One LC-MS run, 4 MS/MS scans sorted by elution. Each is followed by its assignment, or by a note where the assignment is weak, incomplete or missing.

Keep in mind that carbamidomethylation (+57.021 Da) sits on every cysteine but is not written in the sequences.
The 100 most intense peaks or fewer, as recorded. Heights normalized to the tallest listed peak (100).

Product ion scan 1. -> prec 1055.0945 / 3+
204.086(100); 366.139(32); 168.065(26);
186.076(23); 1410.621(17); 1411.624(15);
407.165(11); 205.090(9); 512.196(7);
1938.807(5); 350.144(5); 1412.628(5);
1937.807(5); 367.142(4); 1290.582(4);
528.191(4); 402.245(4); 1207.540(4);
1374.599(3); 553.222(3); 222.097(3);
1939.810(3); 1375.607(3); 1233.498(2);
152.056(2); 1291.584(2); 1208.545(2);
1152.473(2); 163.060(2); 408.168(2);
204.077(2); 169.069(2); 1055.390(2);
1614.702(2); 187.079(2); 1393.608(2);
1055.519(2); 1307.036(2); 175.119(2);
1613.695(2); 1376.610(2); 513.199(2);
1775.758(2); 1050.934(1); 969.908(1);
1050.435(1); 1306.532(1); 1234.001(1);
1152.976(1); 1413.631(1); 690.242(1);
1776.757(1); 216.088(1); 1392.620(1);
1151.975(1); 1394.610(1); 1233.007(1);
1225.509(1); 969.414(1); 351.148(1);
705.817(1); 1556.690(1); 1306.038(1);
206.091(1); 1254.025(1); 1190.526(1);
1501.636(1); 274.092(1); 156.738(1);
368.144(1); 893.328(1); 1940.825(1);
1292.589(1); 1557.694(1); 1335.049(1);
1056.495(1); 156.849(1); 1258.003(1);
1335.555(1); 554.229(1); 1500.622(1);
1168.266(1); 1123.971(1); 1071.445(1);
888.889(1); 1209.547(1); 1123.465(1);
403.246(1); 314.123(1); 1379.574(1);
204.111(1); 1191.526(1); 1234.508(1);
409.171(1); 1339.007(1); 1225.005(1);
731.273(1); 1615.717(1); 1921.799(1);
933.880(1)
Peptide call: NNSNNFDLNR, glycosylated (about 1956 Da of glycan, composition uncertain)
Probability: 90%
Identified fragments: 175.12 y1 +R, 402.25 y3 +LN, 168.07 HexNAc-2H2O oxonium, 186.08 HexNAc-H2O oxonium, 204.09 HexNAc oxonium, 366.14 HexHexNAc oxonium, 512.20 HexHexNAcFuc oxonium, 528.19 Hex2HexNAc oxonium, 705.82 Y1^2, 969.41 Y4^2, 1050.44 Y5^2, 1207.54 Y0, 1410.62 Y1, 1556.69 Y1+Fuc, 1613.70 Y2, 1775.76 Y3, 1937.81 Y4, 169.07 HexNAc-2H2O oxonium isotope, 187.08 HexNAc-H2O oxonium isotope, 205.09 HexNAc oxonium isotope, 206.09 HexNAc oxonium 2nd isotope, 367.14 HexHexNAc oxonium isotope, 368.14 HexHexNAc oxonium 2nd isotope, 403.25 y3 isotope, 513.20 HexHexNAcFuc oxonium isotope, 969.91 Y4^2 isotope, 1050.93 Y5^2 isotope, 1208.55 Y0 isotope, 1209.55 Y0 2nd isotope, 1411.62 Y1 isotope, 1412.63 Y1 2nd isotope, 1413.63 Y1 3rd isotope, 1557.69 Y1+Fuc isotope, 1614.70 Y2 isotope, 1615.72 Y2 2nd isotope, 1776.76 Y3 isotope, 1938.81 Y4 isotope, 1939.81 Y4 2nd isotope, 1940.83 Y4 3rd isotope

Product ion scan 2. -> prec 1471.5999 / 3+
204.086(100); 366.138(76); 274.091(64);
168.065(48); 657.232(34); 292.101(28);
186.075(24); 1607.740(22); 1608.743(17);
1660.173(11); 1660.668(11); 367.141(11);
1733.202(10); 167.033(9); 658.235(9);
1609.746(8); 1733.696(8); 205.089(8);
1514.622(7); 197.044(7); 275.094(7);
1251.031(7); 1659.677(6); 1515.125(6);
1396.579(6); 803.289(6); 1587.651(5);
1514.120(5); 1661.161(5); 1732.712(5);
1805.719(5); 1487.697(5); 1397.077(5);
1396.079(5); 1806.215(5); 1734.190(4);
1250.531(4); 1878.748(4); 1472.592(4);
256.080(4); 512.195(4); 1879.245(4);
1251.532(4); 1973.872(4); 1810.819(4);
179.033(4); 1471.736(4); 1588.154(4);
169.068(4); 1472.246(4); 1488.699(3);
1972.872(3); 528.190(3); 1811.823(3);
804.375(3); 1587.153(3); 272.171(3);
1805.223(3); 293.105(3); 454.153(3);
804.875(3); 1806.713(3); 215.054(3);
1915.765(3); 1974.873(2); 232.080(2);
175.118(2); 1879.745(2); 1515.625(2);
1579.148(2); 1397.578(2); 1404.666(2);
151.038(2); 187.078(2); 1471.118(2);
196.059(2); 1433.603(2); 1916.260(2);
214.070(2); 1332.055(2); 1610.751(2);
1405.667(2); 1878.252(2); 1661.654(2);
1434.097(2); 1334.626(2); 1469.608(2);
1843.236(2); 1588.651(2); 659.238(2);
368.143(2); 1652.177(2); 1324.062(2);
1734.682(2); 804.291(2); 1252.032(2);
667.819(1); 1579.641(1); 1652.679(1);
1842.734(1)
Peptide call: no reliable match

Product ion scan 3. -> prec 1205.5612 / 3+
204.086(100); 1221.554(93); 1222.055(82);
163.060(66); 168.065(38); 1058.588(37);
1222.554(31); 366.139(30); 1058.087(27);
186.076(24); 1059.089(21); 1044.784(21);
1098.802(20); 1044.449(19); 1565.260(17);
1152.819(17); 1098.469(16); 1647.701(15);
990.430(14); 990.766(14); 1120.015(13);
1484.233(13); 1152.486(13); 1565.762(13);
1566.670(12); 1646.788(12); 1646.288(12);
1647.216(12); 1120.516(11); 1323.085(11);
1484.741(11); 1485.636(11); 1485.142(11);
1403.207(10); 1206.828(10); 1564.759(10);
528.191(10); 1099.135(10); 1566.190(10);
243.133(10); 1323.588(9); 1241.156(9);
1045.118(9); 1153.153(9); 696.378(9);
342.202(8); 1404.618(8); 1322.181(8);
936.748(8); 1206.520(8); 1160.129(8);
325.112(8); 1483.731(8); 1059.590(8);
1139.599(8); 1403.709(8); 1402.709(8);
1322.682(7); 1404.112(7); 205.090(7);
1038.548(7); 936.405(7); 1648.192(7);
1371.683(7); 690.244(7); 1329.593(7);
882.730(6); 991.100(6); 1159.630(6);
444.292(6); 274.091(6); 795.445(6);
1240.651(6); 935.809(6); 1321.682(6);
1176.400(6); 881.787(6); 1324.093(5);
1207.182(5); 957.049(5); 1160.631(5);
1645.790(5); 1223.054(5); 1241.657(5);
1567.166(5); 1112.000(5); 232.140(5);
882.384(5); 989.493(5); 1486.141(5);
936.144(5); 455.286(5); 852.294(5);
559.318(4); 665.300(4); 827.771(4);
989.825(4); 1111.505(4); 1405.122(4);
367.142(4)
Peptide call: IEVLVSNATQFIILHSK plus an N-glycan near 1703 Da; its composition is open
Probability: 90%
Identified fragments: 243.13 b2 +IE, 342.20 b3 +V, 455.29 b4 +L, 1038.55 b10-NH3, 168.07 HexNAc-2H2O oxonium, 186.08 HexNAc-H2O oxonium, 204.09 HexNAc oxonium, 366.14 HexHexNAc oxonium, 528.19 Hex2HexNAc oxonium, 1058.09 Y1^2, 1159.63 Y2^2, 1240.65 Y3^2, 1321.68 Y4^2, 1402.71 Y5^2, 205.09 HexNAc oxonium isotope, 367.14 HexHexNAc oxonium isotope, 1058.59 Y1^2 isotope, 1059.09 Y1^2 2nd isotope, 1059.59 Y1^2 3rd isotope, 1160.13 Y2^2 isotope, 1160.63 Y2^2 2nd isotope, 1241.16 Y3^2 isotope, 1241.66 Y3^2 2nd isotope, 1322.18 Y4^2 isotope, 1322.68 Y4^2 2nd isotope, 1403.21 Y5^2 isotope, 1403.71 Y5^2 2nd isotope

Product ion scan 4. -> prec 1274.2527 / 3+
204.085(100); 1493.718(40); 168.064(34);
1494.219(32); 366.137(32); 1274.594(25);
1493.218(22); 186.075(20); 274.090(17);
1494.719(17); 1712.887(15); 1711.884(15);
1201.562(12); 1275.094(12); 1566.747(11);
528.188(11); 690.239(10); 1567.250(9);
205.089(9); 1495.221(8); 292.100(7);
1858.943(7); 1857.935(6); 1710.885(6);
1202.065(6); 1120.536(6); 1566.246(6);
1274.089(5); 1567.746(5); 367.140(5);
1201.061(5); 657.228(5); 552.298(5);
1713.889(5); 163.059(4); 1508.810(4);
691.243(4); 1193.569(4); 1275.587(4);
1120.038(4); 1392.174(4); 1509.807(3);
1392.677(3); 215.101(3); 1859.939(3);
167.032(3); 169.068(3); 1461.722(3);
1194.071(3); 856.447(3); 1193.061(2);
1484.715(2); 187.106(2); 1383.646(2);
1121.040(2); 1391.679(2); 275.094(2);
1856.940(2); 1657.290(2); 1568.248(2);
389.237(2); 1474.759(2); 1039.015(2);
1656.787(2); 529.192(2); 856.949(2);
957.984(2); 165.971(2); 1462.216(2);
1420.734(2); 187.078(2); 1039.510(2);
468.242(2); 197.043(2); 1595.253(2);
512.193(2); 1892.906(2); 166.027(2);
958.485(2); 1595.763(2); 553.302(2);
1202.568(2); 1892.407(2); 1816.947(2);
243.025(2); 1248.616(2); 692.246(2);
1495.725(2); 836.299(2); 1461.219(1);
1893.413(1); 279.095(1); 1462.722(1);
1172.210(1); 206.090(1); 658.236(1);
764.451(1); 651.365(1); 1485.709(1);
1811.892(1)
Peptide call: DVVTAAGDM(ox)LKDNATEEEILVYLEK, glycosylated (about 1038 Da of glycan, composition uncertain)
Probability: 90%
Identified fragments: 389.24 y3 +LEK, 552.30 y4 +Y, 651.37 y5 +V, 764.45 y6 +L, 215.10 b2 +DV, 468.24 b5-H2O, 187.11 a2, 168.06 HexNAc-2H2O oxonium, 186.08 HexNAc-H2O oxonium, 204.09 HexNAc oxonium, 366.14 HexHexNAc oxonium, 512.19 HexHexNAcFuc oxonium, 528.19 Hex2HexNAc oxonium, 1391.68 Y0^2, 1493.22 Y1^2, 1566.25 Y1+Fuc^2, 169.07 HexNAc-2H2O oxonium isotope, 187.08 HexNAc-H2O oxonium isotope, 205.09 HexNAc oxonium isotope, 206.09 HexNAc oxonium 2nd isotope, 367.14 HexHexNAc oxonium isotope, 529.19 Hex2HexNAc oxonium isotope, 553.30 y4 isotope, 1392.17 Y0^2 isotope, 1392.68 Y0^2 2nd isotope, 1493.72 Y1^2 isotope, 1494.22 Y1^2 2nd isotope, 1494.72 Y1^2 3rd isotope, 1566.75 Y1+Fuc^2 isotope, 1567.25 Y1+Fuc^2 2nd isotope, 1567.75 Y1+Fuc^2 3rd isotope

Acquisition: Protein cleavage by trypsin. Ions fragmented via HCD.